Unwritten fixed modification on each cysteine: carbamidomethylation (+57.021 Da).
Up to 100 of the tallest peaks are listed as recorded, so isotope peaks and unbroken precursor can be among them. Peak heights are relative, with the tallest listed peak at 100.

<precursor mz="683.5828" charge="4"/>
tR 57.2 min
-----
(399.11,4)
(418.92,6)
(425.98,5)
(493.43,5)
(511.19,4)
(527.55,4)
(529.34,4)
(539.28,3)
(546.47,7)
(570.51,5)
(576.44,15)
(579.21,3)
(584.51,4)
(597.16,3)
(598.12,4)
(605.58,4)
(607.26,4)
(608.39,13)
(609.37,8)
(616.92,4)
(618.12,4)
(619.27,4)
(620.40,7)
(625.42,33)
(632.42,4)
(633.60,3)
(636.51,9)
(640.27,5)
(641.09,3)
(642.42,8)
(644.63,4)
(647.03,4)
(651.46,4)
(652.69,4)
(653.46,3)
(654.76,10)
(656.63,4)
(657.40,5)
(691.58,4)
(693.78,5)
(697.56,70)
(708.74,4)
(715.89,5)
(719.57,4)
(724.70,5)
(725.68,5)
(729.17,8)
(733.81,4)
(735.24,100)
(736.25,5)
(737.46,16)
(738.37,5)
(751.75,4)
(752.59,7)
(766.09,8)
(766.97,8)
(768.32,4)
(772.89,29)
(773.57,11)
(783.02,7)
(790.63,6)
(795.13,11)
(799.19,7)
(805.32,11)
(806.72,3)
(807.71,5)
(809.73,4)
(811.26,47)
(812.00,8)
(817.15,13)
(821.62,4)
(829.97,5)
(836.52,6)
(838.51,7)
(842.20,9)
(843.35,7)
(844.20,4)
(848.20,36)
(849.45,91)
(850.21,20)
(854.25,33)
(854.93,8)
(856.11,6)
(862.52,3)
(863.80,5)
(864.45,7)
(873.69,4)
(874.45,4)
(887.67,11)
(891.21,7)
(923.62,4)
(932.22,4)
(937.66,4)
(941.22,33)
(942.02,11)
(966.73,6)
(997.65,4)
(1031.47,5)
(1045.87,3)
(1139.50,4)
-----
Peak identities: 608.39 y5; 737.46 y6 +E; 576.44 y10^2+; 817.15 y14^2+; 811.26 y20^3+; 854.25 y21^3+ +E; 848.20 b14^2+; 941.22 b16^2+ +AD; 642.42 a6; 738.37 y6 13C
Candidate: AVEEKIEWLESHQDADIEDFKAK as its M+1 isotope
Certainty: 0.55
Other possibilities: AVEEKIEWLESHQ(+0.98)DADIEDFKAK 0.25
A deamidated peptide is hard to tell from a heavier isotope of the unmodified one.
Observed mass: 2730.302 Da (M+1 peak)

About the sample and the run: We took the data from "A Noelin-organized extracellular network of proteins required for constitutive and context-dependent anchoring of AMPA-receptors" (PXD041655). The study covers Mus musculus and Rattus norvegicus. Experimental condition: method: Orbitrap Elite, nanoLC-MS/MS, CID top-10, positive; genotype: Noelin-1/2/3 triple knockout; treatment: affinity purification with anti-GluA1-4 antibody mix. Protein digestion was performed with trypsin. The experiment used CID for fragmentation. MS2 resolution: low (0.5 m/z tolerance).